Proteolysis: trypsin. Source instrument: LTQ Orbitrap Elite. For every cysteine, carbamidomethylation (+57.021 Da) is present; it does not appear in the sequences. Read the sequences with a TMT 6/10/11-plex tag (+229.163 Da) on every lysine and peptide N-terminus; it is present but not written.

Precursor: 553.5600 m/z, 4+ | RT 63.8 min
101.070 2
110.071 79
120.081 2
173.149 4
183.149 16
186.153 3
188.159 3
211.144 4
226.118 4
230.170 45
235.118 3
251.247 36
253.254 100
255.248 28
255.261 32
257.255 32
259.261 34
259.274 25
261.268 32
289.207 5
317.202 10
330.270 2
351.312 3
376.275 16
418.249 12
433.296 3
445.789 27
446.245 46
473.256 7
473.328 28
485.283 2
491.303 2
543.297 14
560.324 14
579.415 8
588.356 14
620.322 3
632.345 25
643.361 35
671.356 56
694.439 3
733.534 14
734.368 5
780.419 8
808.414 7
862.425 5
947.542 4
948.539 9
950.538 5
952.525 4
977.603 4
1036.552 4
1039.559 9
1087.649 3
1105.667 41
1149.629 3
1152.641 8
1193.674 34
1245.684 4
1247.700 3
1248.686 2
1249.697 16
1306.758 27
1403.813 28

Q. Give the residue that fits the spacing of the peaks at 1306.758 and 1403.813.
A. The distance between the peaks is 97.055, which fits the residue mass of proline (P), 97.053.

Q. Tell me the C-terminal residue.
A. Lysine (K)

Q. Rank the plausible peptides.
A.
#1 SEPQHPLSEEDKK - firm, 99%

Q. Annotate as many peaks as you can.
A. 376.275 -> y1 +K; 733.534 -> y2 +K; 977.603 -> y4 +ED; 1193.674 -> y6 +SE; 1306.758 -> y7 +L; 1403.813 -> y8 +P; 632.345 -> y12 3+; 317.202 -> b1 +S; 446.245 -> b2 +E; 543.297 -> b3 +P; 671.356 -> b4 +Q; 808.414 -> b5 +H; 289.207 -> a1; 418.249 -> a2; 643.361 -> a4; 780.419 -> a5; 101.070 -> Q immonium; 110.071 -> H immonium; 230.170 -> cleaved tag

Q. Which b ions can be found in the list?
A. b1, b2, b3, b4 and b5.